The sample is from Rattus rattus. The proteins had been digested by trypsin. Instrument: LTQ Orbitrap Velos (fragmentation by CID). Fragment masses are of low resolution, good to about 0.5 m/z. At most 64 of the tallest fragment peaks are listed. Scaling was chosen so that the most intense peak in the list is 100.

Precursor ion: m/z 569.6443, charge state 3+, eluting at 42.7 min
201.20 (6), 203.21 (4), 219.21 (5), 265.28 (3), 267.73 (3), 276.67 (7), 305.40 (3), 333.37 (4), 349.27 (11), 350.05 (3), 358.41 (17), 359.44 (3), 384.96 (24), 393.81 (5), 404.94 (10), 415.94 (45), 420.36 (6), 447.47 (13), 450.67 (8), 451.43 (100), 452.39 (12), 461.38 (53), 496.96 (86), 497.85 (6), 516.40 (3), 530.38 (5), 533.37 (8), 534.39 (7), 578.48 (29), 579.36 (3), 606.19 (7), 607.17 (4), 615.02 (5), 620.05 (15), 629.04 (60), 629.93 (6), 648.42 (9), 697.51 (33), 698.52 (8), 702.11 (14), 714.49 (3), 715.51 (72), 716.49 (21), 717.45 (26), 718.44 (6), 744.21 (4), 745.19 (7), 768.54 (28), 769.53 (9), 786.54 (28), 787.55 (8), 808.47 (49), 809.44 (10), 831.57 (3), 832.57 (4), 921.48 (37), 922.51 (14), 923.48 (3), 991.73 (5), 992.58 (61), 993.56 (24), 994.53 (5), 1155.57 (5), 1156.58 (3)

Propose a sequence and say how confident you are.
[iTRAQ8plex]-DIDC[Carbamidomethyl]IAYTK[iTRAQ8plex]
Match confidence: 0.99

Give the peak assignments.
y(1) +K[iTRAQ8plex]	451.43
y(3) +YT	715.51
y(3)^2	358.41
y(4) +A	786.54
y(4)^2	393.81
y(5)^2 +I	450.67
y(6)^2 +C[Carbamidomethyl]	530.38
b(1) +[iTRAQ8plex]-D	420.36
b(2) +I	533.37
b(3) +D	648.42
b(4) +C[Carbamidomethyl]	808.47
b(4)^2	404.94
b(5) +I	921.48
b(5)^2	461.38
b(6) +A	992.58
b(6)^2	496.96
b(7) +Y	1155.57
b(7)^2	578.48
b(8)^2 +T	629.04
y(3)-H2O	697.51
y(4)-H2O	768.54
y(4)-H2O^2	384.96
b(8)-H2O^2	620.05
y(1) isotope	452.39
y(3) isotope	716.49
y(4)-H2O isotope	769.53
y(4) isotope	787.55
b(4) isotope	809.44
b(5) isotope	922.51
b(6) isotope	993.56
b(7) isotope	1156.58

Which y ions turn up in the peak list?
y1, y3, y4, y5 and y6.